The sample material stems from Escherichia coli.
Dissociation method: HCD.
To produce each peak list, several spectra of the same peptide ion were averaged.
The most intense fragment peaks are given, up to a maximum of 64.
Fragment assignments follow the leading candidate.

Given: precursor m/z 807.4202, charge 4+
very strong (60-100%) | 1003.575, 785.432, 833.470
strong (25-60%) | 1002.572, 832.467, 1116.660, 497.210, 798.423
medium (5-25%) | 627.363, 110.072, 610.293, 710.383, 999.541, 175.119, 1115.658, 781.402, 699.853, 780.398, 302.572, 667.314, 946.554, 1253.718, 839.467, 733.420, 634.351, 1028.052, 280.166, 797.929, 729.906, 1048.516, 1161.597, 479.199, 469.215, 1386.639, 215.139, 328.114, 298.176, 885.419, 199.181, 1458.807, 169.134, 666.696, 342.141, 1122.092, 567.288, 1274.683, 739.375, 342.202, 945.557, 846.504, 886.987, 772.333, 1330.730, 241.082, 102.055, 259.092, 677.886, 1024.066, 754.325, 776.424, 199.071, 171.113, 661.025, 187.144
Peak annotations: 710.383: y6+ | 1048.516: y9+ | 1161.597: y10+ | 1274.683: y11+ | 1458.807: y13+ | 729.906: y13++ | 886.987: y16++ | 634.351: y17+++ | 999.541: y18++ | 666.696: y18+++ | 1028.052: y19++ | 1122.092: y21++ | 772.333: b7+ | 885.419: b8+ | 199.071: b2-H2O+ | 328.114: b3-H2O+ | 754.325: b7-H2O+ | 102.055: a1+ | 280.166: PVT-H2O internal | 298.176: PVT internal | 110.072: immonium H
Candidate peptides: {"ESEEPVTIVSTGPQTNVALLLNSHPELHSK": "90%"}
Calculated mass: 3225.6517 Da
Intensity explained: 22%
Bond coverage: 12 of 29